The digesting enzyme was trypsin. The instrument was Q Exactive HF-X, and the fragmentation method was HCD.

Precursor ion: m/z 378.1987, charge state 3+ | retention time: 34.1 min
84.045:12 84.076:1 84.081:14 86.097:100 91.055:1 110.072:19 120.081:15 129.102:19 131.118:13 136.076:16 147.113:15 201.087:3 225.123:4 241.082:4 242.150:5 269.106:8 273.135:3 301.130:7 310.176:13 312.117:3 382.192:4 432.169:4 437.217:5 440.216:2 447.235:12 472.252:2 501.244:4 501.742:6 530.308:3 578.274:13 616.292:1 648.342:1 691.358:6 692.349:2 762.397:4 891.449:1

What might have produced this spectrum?
LQEALMHYK
Est. probability: 99%

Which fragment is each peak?
84.045 -> imm. E-H2O; 84.081 -> imm. K-NH3; 86.097 -> imm. L/I; 110.072 -> imm. H; 129.102 -> y1-H2O; 136.076 -> imm. Y; 147.113 -> y1; 201.087 -> int(EA); 225.123 -> b2-NH3; 242.150 -> b2; 269.106 -> int(MH); 273.135 -> int(HY-CO); 301.130 -> int(HY); 310.176 -> y2; 382.192 -> int(LMH); 432.169 -> int(MHY); 437.217 -> y7-H2O++; 447.235 -> y3; 501.244 -> y8-H2O++; 501.742 -> y8-NH3++; 578.274 -> y4; 691.358 -> y5; 762.397 -> y6

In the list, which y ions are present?
y1, y2, y3, y4, y5 and y6.